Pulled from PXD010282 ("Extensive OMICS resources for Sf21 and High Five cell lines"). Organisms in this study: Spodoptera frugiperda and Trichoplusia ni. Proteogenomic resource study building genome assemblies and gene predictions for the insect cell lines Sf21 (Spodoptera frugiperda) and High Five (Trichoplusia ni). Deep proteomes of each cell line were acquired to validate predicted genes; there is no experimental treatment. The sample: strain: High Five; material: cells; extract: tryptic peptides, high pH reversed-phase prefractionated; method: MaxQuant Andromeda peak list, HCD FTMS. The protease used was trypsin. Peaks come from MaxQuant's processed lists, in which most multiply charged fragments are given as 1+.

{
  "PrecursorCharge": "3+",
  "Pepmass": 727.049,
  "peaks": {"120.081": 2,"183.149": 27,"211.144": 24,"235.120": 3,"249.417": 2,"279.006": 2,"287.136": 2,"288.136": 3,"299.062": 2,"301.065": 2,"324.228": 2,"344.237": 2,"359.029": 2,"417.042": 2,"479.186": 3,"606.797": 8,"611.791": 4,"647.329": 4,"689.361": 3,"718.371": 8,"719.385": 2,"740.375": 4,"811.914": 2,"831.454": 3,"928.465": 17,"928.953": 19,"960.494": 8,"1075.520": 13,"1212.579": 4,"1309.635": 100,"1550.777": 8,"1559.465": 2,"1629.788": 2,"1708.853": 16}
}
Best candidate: IPIFSAAGLPHN(deam)EIAAQIC(cam)R [99%]
Chemical formula: C97H155N27O28S
Theoretical neutral mass: 2178.1256 Da
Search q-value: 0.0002
Peak labels: 120.081 is imm(F), 183.149 is a2, 211.144 is b2, 235.120 is int(PH), 287.136 is int(SAAG), 324.228 is b3, 479.186 is int(PHN(deam)E), 606.797 is y10++, 647.329 is y5, 718.371 is y6, 740.375 is y13++, 831.454 is y7, 928.465 is y17++, 960.494 is y8, 1075.520 is y9, 1212.579 is y10, 1309.635 is y11, 1550.777 is y14, 1708.853 is y16